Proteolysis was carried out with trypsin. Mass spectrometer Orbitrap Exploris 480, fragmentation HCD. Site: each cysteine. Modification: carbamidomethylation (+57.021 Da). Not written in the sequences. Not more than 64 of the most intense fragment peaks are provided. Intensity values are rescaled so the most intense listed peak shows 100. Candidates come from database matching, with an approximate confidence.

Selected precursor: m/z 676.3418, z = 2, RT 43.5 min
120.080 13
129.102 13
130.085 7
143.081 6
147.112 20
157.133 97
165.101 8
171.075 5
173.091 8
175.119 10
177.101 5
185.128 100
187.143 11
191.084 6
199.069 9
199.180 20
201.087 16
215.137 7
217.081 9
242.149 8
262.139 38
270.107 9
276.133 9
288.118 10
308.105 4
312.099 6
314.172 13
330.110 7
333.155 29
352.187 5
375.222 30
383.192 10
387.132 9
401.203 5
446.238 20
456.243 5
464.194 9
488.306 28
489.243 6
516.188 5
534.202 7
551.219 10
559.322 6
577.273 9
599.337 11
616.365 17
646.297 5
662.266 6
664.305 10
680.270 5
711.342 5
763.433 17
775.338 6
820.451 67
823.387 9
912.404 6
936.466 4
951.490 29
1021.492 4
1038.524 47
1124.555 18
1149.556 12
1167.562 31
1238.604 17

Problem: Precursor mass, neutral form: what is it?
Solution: M = (m/z − 1.00728) × 2 = 1350.669 Da.

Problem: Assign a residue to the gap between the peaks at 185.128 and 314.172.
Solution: Between the peaks lies a gap of 129.044, matching glutamate (E), for which the residue mass is 129.043.

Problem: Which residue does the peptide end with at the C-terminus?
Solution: It is lysine (K).

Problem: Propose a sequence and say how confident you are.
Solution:
1. LAESMGFQIIDK (probable, 90%)

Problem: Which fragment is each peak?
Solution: b2 at 185.13, a2 at 157.13, y7 at 820.45, y9 at 1038.52, y2 at 262.14, y10 at 1167.56, y3 at 375.22, internal GFQ at 333.16, y8 at 951.49, y4 at 488.31, internal GFQI at 446.24, y1 at 147.11, y11 at 1238.60, y5 at 616.37, y6 at 763.43, internal AE at 201.09, b3 at 314.17, y1-H2O at 129.10, Imm-F at 120.08, y10-H2O at 1149.56, y5-NH3 at 599.34, internal AES at 288.12, b4-H2O at 383.19, internal ES-H2O at 199.07, internal ES at 217.08, internal FQ at 276.13, internal MGFQ at 464.19, internal AES-H2O at 270.11, internal AE-CO at 173.09, internal QI at 242.15, y1-NH3 at 130.09, b4 at 401.20, y9-NH3 at 1021.49